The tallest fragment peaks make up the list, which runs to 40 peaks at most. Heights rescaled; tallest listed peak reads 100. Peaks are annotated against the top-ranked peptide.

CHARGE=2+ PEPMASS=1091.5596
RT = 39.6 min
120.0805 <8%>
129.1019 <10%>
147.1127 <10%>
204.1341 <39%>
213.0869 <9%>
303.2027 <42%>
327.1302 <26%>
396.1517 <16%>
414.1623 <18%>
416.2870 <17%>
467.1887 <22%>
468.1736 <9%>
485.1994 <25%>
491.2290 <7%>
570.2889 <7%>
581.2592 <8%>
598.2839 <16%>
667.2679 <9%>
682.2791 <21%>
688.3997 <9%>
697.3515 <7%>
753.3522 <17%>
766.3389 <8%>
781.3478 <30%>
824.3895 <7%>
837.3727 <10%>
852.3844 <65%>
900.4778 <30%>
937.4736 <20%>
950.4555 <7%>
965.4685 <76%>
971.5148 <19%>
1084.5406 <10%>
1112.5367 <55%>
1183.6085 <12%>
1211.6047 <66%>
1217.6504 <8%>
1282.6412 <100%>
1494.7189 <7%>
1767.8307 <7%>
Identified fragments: y1 +K 147.1127, y2 +G 204.1341, y3 +V 303.2027, y4 +I 416.2870, y7 +NSA 688.3997, y9 +PD 900.4778, y10 +A 971.5148, y12 +FV 1217.6504, b6 682.2791, b7 +V 781.3478, b8 +A 852.3844, b9 +I 965.4685, b10 +F 1112.5367, b11 +V 1211.6047, b12 +A 1282.6412, b14 +PD 1494.7189, y1-H2O 129.1019, a7 753.3522, a8 824.3895, a9 937.4736, a10 1084.5406, a11 1183.6085, int. PD 213.0869, int. PDN 327.1302, int. PDNS 414.1623, int. PDNSA 485.1994, int. PDNSAI 598.2839, imm(F) 120.0805
Proposed sequence: AAETH[Carbamidomethyl]DVAIFVAPDNSAIVGK
Reliability: fair, 65%
Other possibilities: AAETHD[Carbamidomethyl]VAIFVAPDNSAIVGK - speculative, 5%; something else - speculative, 30%
Precursor neutral mass: 2181.105 Da

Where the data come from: The sample analysed here came from Prevotella intermedia ATCC 25611 = DSM 20706. The sample: strain: ATCC 25611; medium: brain-heart infusion and tryptic soy broth with hemin, vitamin K and cysteine; time: 24 h growth. Proteolysis: trypsin. The instrument used was Orbitrap Fusion Lumos.